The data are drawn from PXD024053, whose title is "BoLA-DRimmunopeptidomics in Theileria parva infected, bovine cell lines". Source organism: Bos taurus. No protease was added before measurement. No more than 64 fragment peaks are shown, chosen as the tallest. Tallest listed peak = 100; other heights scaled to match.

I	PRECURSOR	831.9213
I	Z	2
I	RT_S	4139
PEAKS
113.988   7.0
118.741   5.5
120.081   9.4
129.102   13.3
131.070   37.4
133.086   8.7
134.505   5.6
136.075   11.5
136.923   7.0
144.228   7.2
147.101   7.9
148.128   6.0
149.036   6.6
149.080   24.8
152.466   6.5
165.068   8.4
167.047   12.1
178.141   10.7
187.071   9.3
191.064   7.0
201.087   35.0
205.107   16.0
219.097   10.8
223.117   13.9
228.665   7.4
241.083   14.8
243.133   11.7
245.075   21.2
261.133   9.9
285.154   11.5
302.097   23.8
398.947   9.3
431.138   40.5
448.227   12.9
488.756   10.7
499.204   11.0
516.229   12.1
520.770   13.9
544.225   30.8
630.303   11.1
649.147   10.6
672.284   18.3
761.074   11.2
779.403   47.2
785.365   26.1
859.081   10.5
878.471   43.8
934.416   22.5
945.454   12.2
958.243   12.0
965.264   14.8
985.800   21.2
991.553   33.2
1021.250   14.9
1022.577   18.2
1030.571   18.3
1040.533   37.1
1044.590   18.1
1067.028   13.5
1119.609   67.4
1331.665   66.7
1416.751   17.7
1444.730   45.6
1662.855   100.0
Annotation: 1119.609 (y9); 1331.665 (b11); 779.403 (y6); 1444.730 (b12); 878.471 (y7); 431.138 (b4); 1040.533 (b9); 201.087 (y2-H2O); 991.553 (y8); 544.225 (b5); 785.365 (b7); 302.097 (b3); 245.075 (internal DE); 672.284 (b6); 1416.751 (a12); 520.770 (b9 2+); 448.227 (internal RYQ); 516.229 (a5); 243.133 (internal EL); 136.075 (imm. Y); 219.097 (y2); 187.071 (b2)
Possible peptides:
* DADELQLVRYQIEA (confidence 99%)
Calculated monoisotopic mass: 1661.8261 Da | Cleavages seen: 10 of 13 | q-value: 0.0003 | Protein match: FAT atypical cadherin 1 (FAT1, A0A3Q1M5W5) | Residues: 595-608 | Measured neutral mass: 1661.828 Da | Order not fixed by the main ion series: D1-A2, Y10-Q11, E13-A14